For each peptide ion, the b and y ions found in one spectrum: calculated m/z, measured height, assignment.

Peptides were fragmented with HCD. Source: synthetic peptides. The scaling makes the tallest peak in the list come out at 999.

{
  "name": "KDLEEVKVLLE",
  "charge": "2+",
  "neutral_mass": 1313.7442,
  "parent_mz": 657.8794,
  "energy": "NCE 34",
  "ions": [[148.060, 421, "y1"], [244.129, 368, "b2"], [261.145, 999, "y2"], [357.213, 276, "b3"], [374.229, 79, "y3"], [421.735, 26, "b7^2+"], [471.269, 302, "b8^2+"], [473.297, 26, "y4"], [486.256, 197, "b4"], [527.811, 395, "b9^2+"], [584.353, 158, "b10^2+"], [601.392, 197, "y5"], [615.298, 210, "b5"], [700.460, 92, "y6"], [714.367, 618, "b6"], [829.503, 66, "y7"], [842.462, 302, "b7"], [941.530, 276, "b8"], [958.546, 66, "y8"], [1054.614, 276, "b9"], [1071.630, 66, "y9"], [1167.698, 26, "b10"], [1186.656, 79, "y10"]]
}

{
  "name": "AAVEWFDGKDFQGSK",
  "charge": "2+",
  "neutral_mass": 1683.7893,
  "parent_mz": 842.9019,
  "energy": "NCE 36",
  "ions": [[143.081, 569, "b2"], [147.113, 210, "y1"], [234.145, 190, "y2"], [242.150, 999, "b3"], [291.166, 500, "y3"], [371.193, 450, "b4"], [419.225, 270, "y4"], [433.722, 60, "y8^2+"], [491.235, 60, "y9^2+"], [557.272, 160, "b5"], [564.770, 100, "y10^2+"], [566.293, 699, "y5"], [657.809, 100, "y11^2+"], [681.320, 599, "y6"], [722.331, 60, "y12^2+"], [809.415, 140, "y7"], [866.437, 899, "y8"], [981.464, 729, "y9"], [1128.532, 739, "y10"], [1314.611, 260, "y11"], [1443.654, 80, "y12"]]
}

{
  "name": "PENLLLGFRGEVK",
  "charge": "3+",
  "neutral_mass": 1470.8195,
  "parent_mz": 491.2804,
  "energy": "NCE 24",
  "ions": [[147.113, 166, "y1"], [227.103, 250, "b2"], [246.181, 416, "y2"], [341.146, 83, "b3"], [454.230, 83, "b4"], [509.806, 166, "y9^2+"], [566.348, 166, "y10^2+"], [567.314, 83, "b5"], [613.830, 583, "b11^2+"], [623.369, 999, "y11^2+"], [663.364, 83, "b12^2+"], [687.891, 749, "y12^2+"], [792.436, 83, "y7"]]
}

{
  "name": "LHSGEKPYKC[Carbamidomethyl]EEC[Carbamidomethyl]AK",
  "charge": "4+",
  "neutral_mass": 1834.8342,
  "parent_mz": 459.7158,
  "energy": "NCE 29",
  "ions": [[147.113, 190, "y1"], [251.150, 539, "b2"], [338.182, 90, "b3"], [378.181, 140, "y3"], [395.507, 390, "y9^3+"], [398.652, 50, "y6^2+"], [462.699, 70, "y7^2+"], [500.227, 70, "y12^3+"], [507.223, 140, "y4"], [524.246, 240, "b5"], [529.238, 719, "y13^3+"], [540.238, 60, "b13^3+"], [544.231, 210, "y8^2+"], [574.924, 500, "y14^3+"], [592.757, 999, "y9^2+"], [636.266, 110, "y5"], [652.341, 70, "b6"], [656.805, 70, "y10^2+"], [721.326, 50, "y11^2+"], [793.353, 50, "y13^2+"], [796.296, 200, "y6"], [924.391, 110, "y7"]]
}

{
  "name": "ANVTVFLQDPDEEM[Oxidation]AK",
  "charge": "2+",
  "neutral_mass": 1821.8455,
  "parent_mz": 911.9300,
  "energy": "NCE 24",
  "ions": [[147.113, 30, "y1"], [186.087, 240, "b2"], [218.150, 40, "y2"], [285.156, 210, "b3"], [365.185, 60, "y3"], [386.203, 290, "b4"], [485.272, 230, "b5"], [494.228, 60, "y4"], [539.721, 10, "y9^2+"], [596.264, 10, "y10^2+"], [623.271, 60, "y5"], [632.340, 190, "b6"], [669.798, 60, "y11^2+"], [719.332, 20, "y12^2+"], [738.297, 20, "y6"], [745.424, 170, "b7"], [769.856, 40, "y13^2+"], [819.390, 30, "y14^2+"], [835.350, 699, "y7"], [873.483, 80, "b8"], [950.377, 569, "y8"], [988.510, 60, "b9"], [1078.436, 490, "y9"], [1191.520, 490, "y10"], [1338.588, 999, "y11"], [1437.657, 190, "y12"], [1538.704, 130, "y13"]]
}

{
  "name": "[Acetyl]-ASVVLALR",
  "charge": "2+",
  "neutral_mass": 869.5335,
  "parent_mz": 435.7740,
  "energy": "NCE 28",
  "ions": [[175.119, 150, "y1"], [201.087, 100, "b2"], [286.200, 40, "y5^2+"], [288.203, 70, "y2"], [300.155, 320, "b3"], [359.240, 280, "y3"], [399.224, 120, "b4"], [472.324, 709, "y4"], [512.308, 40, "b5"], [571.393, 999, "y5"], [670.461, 90, "y6"], [757.493, 70, "y7"]]
}

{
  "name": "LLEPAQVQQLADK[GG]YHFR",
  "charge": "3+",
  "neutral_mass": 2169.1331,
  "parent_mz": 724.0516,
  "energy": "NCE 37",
  "ions": [[175.119, 569, "y1"], [227.175, 999, "b2"], [322.187, 430, "y2"], [459.246, 420, "y3"], [490.241, 50, "y6^2+"], [525.759, 120, "y7^2+"], [582.301, 60, "y8^2+"], [622.310, 370, "y4"], [710.360, 50, "y10^2+"], [759.894, 80, "y11^2+"], [859.442, 90, "y13^2+"], [864.448, 779, "y5"], [907.968, 140, "y14^2+"], [979.474, 519, "y6"], [1050.512, 909, "y7"], [1163.596, 559, "y8"], [1291.654, 430, "y9"], [1419.713, 470, "y10"], [1518.781, 210, "y11"]]
}

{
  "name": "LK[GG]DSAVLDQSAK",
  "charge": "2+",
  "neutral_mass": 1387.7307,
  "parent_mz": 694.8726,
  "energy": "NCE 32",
  "ions": [[147.113, 70, "y1"], [218.150, 70, "y2"], [305.182, 120, "y3"], [356.229, 100, "b2"], [433.241, 150, "y4"], [471.256, 110, "b3"], [548.267, 180, "y5"], [629.325, 70, "b5"], [638.331, 240, "y11^2+"], [661.352, 280, "y6"], [728.394, 100, "b6"], [760.420, 200, "y7"], [831.457, 160, "y8"], [841.478, 30, "b7"], [918.489, 360, "y9"], [956.505, 40, "b8"], [1033.516, 999, "y10"], [1275.654, 50, "y11"]]
}

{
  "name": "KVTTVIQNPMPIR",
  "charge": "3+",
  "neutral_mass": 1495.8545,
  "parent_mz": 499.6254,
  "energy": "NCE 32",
  "ions": [[175.119, 160, "y1"], [193.132, 30, "y3^2+"], [228.171, 40, "b2"], [288.203, 20, "y2"], [307.178, 210, "y5^2+"], [321.713, 30, "b6^2+"], [329.218, 40, "b3"], [364.200, 10, "y6^2+"], [385.256, 789, "y3"], [385.742, 20, "b7^2+"], [430.266, 50, "b4"], [442.764, 60, "b8^2+"], [491.290, 50, "b9^2+"], [516.296, 160, "y4"], [529.334, 519, "b5"], [613.349, 999, "y5"], [642.419, 290, "b6"], [727.392, 300, "y6"], [770.477, 140, "b7"], [855.451, 70, "y7"], [884.520, 160, "b8"]]
}